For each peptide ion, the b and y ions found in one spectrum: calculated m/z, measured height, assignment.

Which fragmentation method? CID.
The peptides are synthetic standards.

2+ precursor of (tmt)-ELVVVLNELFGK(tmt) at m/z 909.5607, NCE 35
359.2128	40	b1
376.2757	45	y1
433.2972	43	y2
468.7712	4	y6(2+)
472.2969	47	b2
571.3653	100	b3
574.8475	2	y8(2+)
580.3656	41	y3
670.4337	96	b4
673.9159	3	y10(2+)
693.4497	46	y4
730.4579	5	y11(2+)
769.5021	86	b5
822.4922	40	y5
882.5862	52	b6
936.5352	66	y6
996.6291	20	b7
1049.6193	76	y7
1125.6716	46	b8
1148.6876	92	y8
1238.7557	27	b9
1247.7561	86	y9
1346.8245	29	y10
1385.8242	15	b10
1442.8456	21	b11
1459.9086	27	y11

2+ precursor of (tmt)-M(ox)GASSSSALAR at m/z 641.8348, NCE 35
246.1561	5	y2
359.2401	7	y3
377.2056	27	b1
389.7063	3	y8(2+)
430.2773	14	y4
434.2271	5	b2
453.7356	23	y10(2+)
505.2642	21	b3
517.3093	12	y5
592.2962	22	b4
604.3413	20	y6
679.3282	11	b5
691.3734	23	y7
766.3603	9	b6
778.4053	36	y8
849.4424	16	y9
853.3923	11	b7
906.4639	100	y10
924.4294	37	b8
1037.5134	28	b9
1108.5505	33	b10

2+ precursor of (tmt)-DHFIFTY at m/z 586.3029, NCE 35
182.0812	3	y1
283.1288	25	y2
345.1971	2	b1
371.7079	54	b4(2+)
430.1973	25	y3
445.2421	71	b5(2+)
482.2561	15	b2
495.7660	100	b6(2+)
543.2813	7	y4
629.3245	25	b3
742.4086	87	b4
827.4086	3	y6
889.4769	51	b5
990.5247	2	b6

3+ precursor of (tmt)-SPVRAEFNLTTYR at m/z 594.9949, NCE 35
175.1190	14	y1
317.2022	21	b1
327.1845	2	y5(2+)
335.2159	31	b4(2+)
338.1823	17	y2
370.7345	5	b5(2+)
384.2060	2	y6(2+)
414.2550	7	b2
435.2558	69	b6(2+)
439.2299	12	y3
457.7402	2	y7(2+)
508.7899	14	b7(2+)
513.3234	24	b3
522.2615	5	y8(2+)
540.2776	45	y4
557.7800	14	y9(2+)
565.8114	64	b8(2+)
622.3535	24	b9(2+)
635.8306	7	y10(2+)
653.3617	33	y5
672.8773	60	b10(2+)
685.3647	5	y11(2+)
723.4011	100	b11(2+)
733.8912	43	y12(2+)
740.4617	48	b5
767.4046	29	y6
804.9328	79	b12(2+)
914.4730	43	y7
1043.5156	5	y8
1114.5527	19	y9

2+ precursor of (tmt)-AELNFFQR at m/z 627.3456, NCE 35
301.2073	24	b1
303.1775	8	y2
430.2499	49	b2
450.2459	8	y3
477.2456	1	y7(2+)
543.3340	20	b3
597.3143	20	y4
657.3769	59	b4
711.3573	19	y5
804.4453	100	b5
824.4413	60	y6
951.5137	49	b6
953.4839	33	y7
1079.5723	41	b7